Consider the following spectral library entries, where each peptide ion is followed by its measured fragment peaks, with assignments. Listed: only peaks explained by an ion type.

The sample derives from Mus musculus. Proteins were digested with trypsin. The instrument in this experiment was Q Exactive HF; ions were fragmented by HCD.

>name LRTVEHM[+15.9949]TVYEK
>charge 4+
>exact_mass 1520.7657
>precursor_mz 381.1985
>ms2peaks
1. 102.056 [6] = Imm-E
2. 110.072 [36] = Imm-H
3. 129.102 [40] = y1-H2O
4. 130.086 [26] = y1-NH3
5. 136.076 [100] = Imm-Y
6. 147.113 [38] = y1
7. 253.167 [2] = b2-NH3
8. 258.145 [16] = y2-H2O
9. 265.119 [8] = YE-CO internal
10. 270.193 [4] = b2
11. 276.157 [12] = y2
12. 293.114 [3] = YE internal
13. 368.709 [23] = b6++
14. 371.242 [6] = b3
15. 433.224 [3] = b7-H2O++
16. 439.218 [25] = y3
17. 442.224 [20] = b7++
18. 470.242 [4] = y11+++
19. 483.746 [19] = b8-H2O++
20. 492.751 [13] = b8++
21. 517.735 [3] = y8-H2O++
22. 599.350 [10] = b5
23. 736.413 [7] = b6
//
How sure: 99%

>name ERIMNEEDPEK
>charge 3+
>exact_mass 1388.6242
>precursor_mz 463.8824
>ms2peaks
1. 102.055 [83] = a1
2. 104.053 [27] = Imm-M
3. 129.103 [60] = y1-H2O
4. 130.086 [46] = y1-NH3
5. 147.113 [65] = y1
6. 258.145 [16] = y2-H2O
7. 269.125 [7] = b2-NH3
8. 276.156 [12] = y2
9. 286.152 [16] = b2
10. 373.209 [100] = y3
11. 381.226 [20] = b3-H2O
12. 399.234 [23] = b3
13. 488.237 [26] = y4
14. 512.267 [22] = b4-H2O
15. 530.280 [23] = b4
16. 599.273 [6] = y5-H2O
17. 617.270 [20] = y5
18. 626.307 [12] = b5-H2O
19. 644.319 [35] = b5
20. 773.361 [17] = b6
//
How sure: 99%